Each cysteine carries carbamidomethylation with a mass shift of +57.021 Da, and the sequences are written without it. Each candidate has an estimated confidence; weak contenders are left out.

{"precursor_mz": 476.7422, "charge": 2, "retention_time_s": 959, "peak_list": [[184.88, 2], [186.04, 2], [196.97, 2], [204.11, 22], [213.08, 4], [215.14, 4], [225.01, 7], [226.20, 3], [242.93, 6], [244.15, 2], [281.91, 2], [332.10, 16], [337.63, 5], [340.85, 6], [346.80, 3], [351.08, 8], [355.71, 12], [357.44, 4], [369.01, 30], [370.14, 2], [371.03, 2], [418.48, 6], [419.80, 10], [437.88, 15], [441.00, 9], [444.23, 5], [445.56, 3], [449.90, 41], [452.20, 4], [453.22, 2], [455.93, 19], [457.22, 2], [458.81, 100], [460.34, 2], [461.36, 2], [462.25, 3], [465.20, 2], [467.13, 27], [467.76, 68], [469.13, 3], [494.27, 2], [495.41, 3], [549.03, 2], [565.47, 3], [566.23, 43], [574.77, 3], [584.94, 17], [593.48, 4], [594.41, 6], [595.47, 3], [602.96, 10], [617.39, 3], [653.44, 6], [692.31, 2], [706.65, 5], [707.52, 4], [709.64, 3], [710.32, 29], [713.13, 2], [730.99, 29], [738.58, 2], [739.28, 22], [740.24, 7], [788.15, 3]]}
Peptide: ELGSSFQGK
Chance of being right: 0.99
Modified residues: none; Precursor error: +3.9 ppm; Backbone bonds with an ion: 4 of 8; Protein match: Beta-hexosaminidase Amuc_2136 (Amuc_2136, B2UPR7); Protein positions: 739-747; Taxon: Akkermansia muciniphila; Precursor neutral mass: 951.470 Da; Stretches of unproven order: E1-L2, G3-S4, S5-F6, G8-K9
Peak labels: 467.76 is parent-H2O(2+), 566.23 is y5, 710.32 is y7, 204.11 is y2, 332.10 is y3, 355.71 is y7(2+), 225.01 is b2-H2O, 215.14 is a2, 462.25 is y4-NH3, 692.31 is y7-H2O

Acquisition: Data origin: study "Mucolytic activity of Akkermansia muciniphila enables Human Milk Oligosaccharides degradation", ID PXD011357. Source species: Akkermansia muciniphila ATCC BAA-835. The sample: strain: Muc T (ATCC BAA-835); material: cells; genotype: wild type; medium: basal medium with 0.5% purified mucin; time: 15 h. The digest was prepared with trypsin. Spectra from LTQ Orbitrap, fragmentation method CID. Fragment tolerance: 0.5 m/z.